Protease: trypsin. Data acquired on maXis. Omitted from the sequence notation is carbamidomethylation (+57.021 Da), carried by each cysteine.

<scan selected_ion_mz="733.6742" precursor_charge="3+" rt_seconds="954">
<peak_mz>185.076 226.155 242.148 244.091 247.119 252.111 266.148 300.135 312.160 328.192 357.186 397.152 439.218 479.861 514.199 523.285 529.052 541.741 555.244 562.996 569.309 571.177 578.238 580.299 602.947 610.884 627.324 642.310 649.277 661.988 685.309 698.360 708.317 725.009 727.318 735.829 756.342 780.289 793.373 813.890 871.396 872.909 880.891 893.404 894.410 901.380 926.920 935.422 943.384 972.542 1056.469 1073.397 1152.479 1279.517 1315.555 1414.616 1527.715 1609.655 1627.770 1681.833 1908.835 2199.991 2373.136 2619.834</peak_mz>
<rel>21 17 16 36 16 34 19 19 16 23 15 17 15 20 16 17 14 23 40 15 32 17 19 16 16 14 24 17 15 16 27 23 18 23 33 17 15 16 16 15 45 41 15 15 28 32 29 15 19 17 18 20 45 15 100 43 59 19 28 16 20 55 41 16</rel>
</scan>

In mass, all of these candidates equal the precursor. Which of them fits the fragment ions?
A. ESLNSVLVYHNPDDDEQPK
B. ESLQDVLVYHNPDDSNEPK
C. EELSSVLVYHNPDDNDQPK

ESLQDVLVYHNPDDSNEPK, candidate B.

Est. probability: 0.99
Fragment assignments:
226.16: y2-H2O
312.16: b3-H2O
555.24: b5-H2O
649.28: y11-H2O++
698.36: b12++
813.89: y14++
871.40: y15++
901.38: y8
926.92: y16-NH3++
935.42: y16++
1152.48: y10
1315.56: y11
1414.62: y12
1527.72: y13